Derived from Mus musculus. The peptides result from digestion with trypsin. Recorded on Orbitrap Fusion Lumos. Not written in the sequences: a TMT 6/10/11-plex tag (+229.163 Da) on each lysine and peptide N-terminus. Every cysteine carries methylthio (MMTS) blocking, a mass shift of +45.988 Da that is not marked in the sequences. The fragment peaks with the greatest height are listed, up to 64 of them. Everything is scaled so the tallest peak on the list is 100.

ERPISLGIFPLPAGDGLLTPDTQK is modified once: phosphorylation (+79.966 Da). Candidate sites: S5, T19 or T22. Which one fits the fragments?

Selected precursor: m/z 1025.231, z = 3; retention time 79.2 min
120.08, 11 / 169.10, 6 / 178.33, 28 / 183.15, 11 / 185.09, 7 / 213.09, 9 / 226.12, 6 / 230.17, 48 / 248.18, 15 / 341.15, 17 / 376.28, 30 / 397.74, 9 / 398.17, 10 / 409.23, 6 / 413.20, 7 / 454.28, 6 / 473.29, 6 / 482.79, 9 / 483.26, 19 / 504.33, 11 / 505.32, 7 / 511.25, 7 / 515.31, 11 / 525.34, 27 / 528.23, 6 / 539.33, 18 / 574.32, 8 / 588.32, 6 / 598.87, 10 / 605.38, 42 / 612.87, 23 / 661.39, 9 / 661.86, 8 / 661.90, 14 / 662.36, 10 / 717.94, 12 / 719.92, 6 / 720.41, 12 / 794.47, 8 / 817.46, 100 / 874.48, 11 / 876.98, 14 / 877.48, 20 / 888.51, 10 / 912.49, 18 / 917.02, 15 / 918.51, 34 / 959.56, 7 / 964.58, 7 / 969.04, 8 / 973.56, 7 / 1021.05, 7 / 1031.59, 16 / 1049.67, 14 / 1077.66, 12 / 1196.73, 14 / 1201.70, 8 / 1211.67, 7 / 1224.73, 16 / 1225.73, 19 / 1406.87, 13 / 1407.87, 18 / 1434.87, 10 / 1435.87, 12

Result: site S5, ERPIS[+79.9663]LGIFPLPAGDGLLTPDTQK. Agreement with y6 at 918.51, y7 at 1031.59 and y9 at 1201.70 is found for S5 but not for T19. S5, not T22, is consistent with y3 at 605.38, y5 at 817.46 and y6 at 918.51.

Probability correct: 0.99
Fragment annotation: imm. F = 120.08, internal-PA = 169.10, internal-PD-28 = 185.09, internal-PD = 213.09, internal-PAG = 226.12, whole tag = 230.17, internal-PAGD = 341.15, y1 = 376.28, b5-98^2 = 397.74, internal-PAGDG = 398.17, y5^2 = 409.23, b6-98^2 = 454.28, b7-98^2 = 482.79, y2 = 504.33, internal-PAGDGL = 511.25, b2 = 515.31, b8-98^2 = 539.33, b8^2 = 588.32, y3 = 605.38, b9-98^2 = 612.87, b10-98^2 = 661.39, b9^2 = 661.86, b10-98^2 13C = 661.90, b9^2 13C = 662.36, b11-98^2 = 717.94, y4 = 720.41, b5-98 = 794.47, y5 = 817.46, y6 = 918.51, b7-98 = 964.58, y7 = 1031.59, b8-98 = 1077.66, y9 = 1201.70, b9-98 = 1224.73, b9-98 13C = 1225.73, b11-98 = 1434.87, b11-98 13C = 1435.87